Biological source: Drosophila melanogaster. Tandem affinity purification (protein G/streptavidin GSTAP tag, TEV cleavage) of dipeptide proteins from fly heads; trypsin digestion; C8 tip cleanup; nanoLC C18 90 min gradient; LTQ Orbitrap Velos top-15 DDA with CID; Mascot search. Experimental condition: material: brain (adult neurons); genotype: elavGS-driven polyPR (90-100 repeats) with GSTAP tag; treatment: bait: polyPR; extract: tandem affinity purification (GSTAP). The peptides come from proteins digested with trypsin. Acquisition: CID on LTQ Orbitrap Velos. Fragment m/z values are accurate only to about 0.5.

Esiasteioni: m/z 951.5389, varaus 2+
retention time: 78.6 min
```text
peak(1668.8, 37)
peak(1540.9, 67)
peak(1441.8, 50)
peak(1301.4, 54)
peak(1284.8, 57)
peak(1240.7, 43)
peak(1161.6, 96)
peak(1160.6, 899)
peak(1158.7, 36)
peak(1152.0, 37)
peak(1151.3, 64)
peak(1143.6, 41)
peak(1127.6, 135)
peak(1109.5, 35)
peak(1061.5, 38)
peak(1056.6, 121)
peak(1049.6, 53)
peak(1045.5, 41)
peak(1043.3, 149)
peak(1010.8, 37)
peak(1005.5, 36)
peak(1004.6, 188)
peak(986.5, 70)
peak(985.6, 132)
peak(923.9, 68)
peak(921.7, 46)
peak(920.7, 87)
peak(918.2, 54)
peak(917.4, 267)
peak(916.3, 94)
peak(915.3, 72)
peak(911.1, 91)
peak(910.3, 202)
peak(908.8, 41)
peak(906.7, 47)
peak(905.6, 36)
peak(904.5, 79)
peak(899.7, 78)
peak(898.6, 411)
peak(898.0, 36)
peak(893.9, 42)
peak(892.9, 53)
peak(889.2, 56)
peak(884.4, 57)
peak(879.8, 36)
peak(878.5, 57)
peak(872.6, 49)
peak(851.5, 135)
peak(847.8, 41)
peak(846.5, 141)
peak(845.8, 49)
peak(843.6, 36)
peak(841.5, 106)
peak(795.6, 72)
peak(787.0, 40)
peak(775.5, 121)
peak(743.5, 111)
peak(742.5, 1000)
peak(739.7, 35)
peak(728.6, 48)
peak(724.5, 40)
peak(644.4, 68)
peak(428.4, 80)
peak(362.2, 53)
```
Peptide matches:
1. (cam)-YALVSAIAASGVPALVQSK: likely
Precursor neutral mass: 1901.063 Da
Fragment matches: 742.5 is y7; 1160.6 is b12; 898.6 is y9; 917.4 is b9; 1004.6 is b10; 846.5 is b8; 1127.6 is y12; 985.6 is y10; 1056.6 is y11; 775.5 is b7; 743.5 is y7 iso1; 841.5 is y8; 1161.6 is b12 iso1; 899.7 is y9 iso1; 644.4 is b6-H2O; 1540.9 is b16; 918.2 is b9 iso1; 362.2 is y3; 1441.8 is b15; 1240.7 is y13; 724.5 is y7-H2O; 1061.5 is b11; 1668.8 is b17; 1005.5 is b10 iso1; 1109.5 is y12-H2O